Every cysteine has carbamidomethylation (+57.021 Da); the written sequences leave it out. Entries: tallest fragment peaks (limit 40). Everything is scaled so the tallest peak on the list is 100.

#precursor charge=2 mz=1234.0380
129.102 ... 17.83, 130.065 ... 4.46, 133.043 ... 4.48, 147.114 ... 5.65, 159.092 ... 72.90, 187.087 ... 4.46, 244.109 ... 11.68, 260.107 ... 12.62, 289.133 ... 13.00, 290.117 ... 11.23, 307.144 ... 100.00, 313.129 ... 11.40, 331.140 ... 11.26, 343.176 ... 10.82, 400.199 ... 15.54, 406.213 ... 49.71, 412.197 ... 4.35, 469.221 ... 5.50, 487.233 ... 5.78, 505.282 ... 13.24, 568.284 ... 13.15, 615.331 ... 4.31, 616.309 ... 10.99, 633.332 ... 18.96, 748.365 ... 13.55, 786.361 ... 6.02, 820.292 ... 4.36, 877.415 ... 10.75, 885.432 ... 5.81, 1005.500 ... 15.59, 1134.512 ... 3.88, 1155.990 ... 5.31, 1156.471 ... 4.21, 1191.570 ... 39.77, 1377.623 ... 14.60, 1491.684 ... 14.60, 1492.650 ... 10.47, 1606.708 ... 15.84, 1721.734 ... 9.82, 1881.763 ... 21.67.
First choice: GVWGSVCDDNWGEKEDQVVCK [confident]
Error: +1.4 ppm
Matched intensity: 92%
Bond coverage: 18 of 20
Protein: CD5 antigen-like (CD5L, O43866)
Residues: 263-283
Taxon: Homo sapiens
Peak assignments:
- 147.11: y1
- 307.14: y2
- 406.21: y3
- 505.28: y4
- 633.33: y5
- 748.37: y6
- 877.42: y7
- 1005.50: y8
- 1191.57: y10
- 1377.62: y11
- 1491.68: y12
- 1606.71: y13
- 1721.73: y14
- 1881.76: y15
- 1155.99: y19 2+
- 343.18: b3
- 400.20: b4
- 487.23: b5
- 289.13: y2-H2O
- 290.12: y2-NH3
- 616.31: y5-NH3
- 469.22: b5-H2O
- 568.28: b6-H2O
- 129.10: a2
- 244.11: internal WG
- 260.11: internal VC
- 313.13: internal WGS-H2O
- 331.14: internal WGS
- 133.04: imm(C(cam))
- 159.09: imm(W)

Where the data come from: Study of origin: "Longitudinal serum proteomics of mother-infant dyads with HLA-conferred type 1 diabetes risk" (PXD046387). The sample under study is from Homo sapiens. The digest was prepared with trypsin. The instrument was Q Exactive HF, and the fragmentation method was HCD.